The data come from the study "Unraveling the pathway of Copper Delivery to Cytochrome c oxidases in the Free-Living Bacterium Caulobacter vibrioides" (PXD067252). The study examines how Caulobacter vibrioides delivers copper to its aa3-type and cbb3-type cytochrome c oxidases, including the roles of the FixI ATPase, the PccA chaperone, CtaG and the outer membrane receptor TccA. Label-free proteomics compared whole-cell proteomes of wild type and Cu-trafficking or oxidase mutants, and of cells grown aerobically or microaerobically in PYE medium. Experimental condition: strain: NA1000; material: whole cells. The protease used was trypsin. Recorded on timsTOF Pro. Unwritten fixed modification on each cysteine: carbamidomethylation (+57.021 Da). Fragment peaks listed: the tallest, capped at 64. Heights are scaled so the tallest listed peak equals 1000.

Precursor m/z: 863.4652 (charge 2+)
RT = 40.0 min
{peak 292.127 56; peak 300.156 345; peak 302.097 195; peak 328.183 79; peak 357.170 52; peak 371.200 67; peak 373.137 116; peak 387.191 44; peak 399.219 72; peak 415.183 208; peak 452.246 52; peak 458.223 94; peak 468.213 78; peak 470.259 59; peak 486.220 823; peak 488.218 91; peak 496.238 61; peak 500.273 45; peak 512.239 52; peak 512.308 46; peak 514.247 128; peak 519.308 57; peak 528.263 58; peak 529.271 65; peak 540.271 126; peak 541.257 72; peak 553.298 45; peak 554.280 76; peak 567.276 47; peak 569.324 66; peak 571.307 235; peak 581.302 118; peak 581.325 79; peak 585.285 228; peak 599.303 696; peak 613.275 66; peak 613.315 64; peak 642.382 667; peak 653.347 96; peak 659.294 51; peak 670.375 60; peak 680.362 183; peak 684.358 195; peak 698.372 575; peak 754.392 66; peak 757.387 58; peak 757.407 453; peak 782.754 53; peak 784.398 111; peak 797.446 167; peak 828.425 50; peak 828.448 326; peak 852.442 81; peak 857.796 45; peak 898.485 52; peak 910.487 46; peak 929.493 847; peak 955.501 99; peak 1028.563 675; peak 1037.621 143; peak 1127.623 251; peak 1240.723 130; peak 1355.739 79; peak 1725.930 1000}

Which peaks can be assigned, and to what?
642.382 is y6, 757.407 is y7 +D, 828.448 is y8 +A, 929.493 is y9 +T, 1028.563 is y10 +V, 1127.623 is y11 +V, 1240.723 is y12 +I, 1355.739 is y13 +D, 300.156 is b3 +ALD, 486.220 is b5 +AD, 599.303 is b6 +I, 698.372 is b7 +V, 797.446 is b8 +V, 898.485 is b9 +T, 468.213 is b5-H2O, 680.362 is b7-H2O, 458.223 is a5, 571.307 is a6, 670.375 is a7, 1725.930 is parent, 302.097 is int. DAD, 415.183 is int. LDAD

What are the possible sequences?
ALDADIVVTADPDLVAK (0.99)

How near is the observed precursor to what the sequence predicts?
-2.2 ppm, based on a calculated m/z of 863.4671.

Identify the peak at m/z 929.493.
The signal at m/z 929.493 corresponds to y9, namely the last 9 residues (TADPDLVAK), charge 1+.

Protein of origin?
Imidazole glycerol phosphate synthase subunit HisH (hisH, Q9A231), residues 29 to 45.

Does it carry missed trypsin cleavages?
Missed sites: 0.